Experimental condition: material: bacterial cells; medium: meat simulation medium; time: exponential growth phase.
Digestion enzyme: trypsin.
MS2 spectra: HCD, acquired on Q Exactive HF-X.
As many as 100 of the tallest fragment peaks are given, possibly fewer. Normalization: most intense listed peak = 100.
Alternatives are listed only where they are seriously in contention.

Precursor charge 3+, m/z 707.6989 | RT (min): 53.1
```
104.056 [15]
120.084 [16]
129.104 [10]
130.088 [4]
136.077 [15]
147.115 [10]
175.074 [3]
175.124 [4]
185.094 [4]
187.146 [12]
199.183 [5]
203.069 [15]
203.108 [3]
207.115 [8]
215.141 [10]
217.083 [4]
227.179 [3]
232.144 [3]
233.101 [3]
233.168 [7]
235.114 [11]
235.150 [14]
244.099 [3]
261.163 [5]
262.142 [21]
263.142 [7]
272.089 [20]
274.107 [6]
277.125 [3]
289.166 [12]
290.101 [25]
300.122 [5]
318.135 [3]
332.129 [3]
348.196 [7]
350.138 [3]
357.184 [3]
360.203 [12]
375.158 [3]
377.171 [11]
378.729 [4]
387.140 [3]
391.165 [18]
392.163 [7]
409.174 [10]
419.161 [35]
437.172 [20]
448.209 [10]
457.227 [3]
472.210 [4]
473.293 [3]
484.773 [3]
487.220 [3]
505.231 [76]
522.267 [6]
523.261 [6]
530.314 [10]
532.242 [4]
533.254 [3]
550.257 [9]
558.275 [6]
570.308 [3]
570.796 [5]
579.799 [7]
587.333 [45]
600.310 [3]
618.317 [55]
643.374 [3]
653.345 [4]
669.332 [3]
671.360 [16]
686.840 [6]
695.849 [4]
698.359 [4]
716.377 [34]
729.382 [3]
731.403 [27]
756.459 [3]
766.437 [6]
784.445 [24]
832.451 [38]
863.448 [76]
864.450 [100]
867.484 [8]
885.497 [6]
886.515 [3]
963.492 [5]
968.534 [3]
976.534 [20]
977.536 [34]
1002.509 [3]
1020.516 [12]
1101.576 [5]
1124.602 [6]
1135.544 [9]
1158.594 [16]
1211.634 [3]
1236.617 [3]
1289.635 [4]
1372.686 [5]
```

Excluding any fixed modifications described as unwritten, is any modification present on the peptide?
None to report.

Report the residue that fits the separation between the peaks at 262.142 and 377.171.
With a residue mass of 115.027, aspartate (D) matches the gap of 115.029.

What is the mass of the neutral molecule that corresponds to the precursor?
Take the m/z, subtract 1.00728, multiply what remains by 3, and you get 2120.075 Da.

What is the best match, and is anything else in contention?
YVGHTLITTDGMTLLGADDK
Confidence: 99%

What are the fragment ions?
{"imm M": 104.056, "y1-H2O": 129.104, "y1-NH3": 130.088, "imm Y": 136.077, "y1": 147.115, "a2": 235.150, "y2": 262.142, "b2": 263.142, "internal TDG": 274.107, "internal TTD-H2O": 300.122, "internal TTD": 318.135, "internal LGAD": 357.184, "internal TTDG": 375.158, "y3": 377.171, "y4": 448.209, "b4": 457.227, "b9-H2O²⁺": 484.773, "y5-H2O": 487.220, "y5": 505.231, "b5": 558.275, "b11-H2O²⁺": 570.796, "b11²⁺": 579.799, "y6-H2O": 600.310, "y6": 618.317, "b6-H2O": 653.345, "b6": 671.360, "b13-H2O²⁺": 686.840, "b13²⁺": 695.849, "y7": 731.403, "b7-H2O": 766.437, "b7": 784.445, "y8": 832.451, "b8-H2O": 867.484, "b8": 885.497, "y9": 963.492, "b9-H2O": 968.534, "y10-H2O": 1002.509, "y10": 1020.516, "b10": 1101.576, "y11": 1135.544, "b11": 1158.594, "b12": 1289.635, "b13-H2O": 1372.686}
Looks chimeric with: SDSFIFEGGLAGGR [z=2] - b2 203.069, y2 232.144, y3 289.166, b3 290.101, y4 360.203, b4 437.172, y5 473.293, y6 530.314, b5 550.257, y7 587.333, y8 716.377, y9 863.448, y10 976.534